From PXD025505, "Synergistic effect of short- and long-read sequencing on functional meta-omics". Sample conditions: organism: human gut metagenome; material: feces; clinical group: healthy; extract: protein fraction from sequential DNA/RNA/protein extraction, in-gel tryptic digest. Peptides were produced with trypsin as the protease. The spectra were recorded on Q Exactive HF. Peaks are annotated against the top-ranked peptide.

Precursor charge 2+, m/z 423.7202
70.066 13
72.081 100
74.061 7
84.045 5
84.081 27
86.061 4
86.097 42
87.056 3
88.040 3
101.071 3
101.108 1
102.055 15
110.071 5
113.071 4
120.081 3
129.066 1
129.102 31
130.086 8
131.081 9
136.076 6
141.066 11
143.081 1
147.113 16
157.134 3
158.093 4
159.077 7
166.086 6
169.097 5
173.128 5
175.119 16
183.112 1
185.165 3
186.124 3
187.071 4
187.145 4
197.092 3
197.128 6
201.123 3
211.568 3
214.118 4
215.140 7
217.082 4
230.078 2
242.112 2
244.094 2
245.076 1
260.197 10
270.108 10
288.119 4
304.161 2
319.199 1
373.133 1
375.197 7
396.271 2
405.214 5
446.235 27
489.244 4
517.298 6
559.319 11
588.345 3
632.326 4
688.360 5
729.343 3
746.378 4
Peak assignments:
| m/z | ion |
|---|---|
| 74.061 | imm T |
| 84.045 | imm E-H2O |
| 86.097 | imm L/I |
| 102.055 | imm E |
| 131.081 | a2 |
| 141.066 | b2-H2O |
| 158.093 | y1-NH3 |
| 159.077 | b2 |
| 175.119 | y1 |
| 270.108 | b3-H2O |
| 288.119 | b3 |
| 304.161 | y2 |
| 375.197 | y3 |
| 446.235 | y4 |
| 559.319 | y5 |
| 688.360 | y6 |
Call: GTEIAAER
Match confidence: confident
Mods: none
Formula: C34H59N11O14
Monoisotopic mass: 845.4243 Da
Precursor error: +1.8 ppm
Matched intensity: 34%
Bond coverage: 6 of 7
Residues the ladder does not order: G1-T2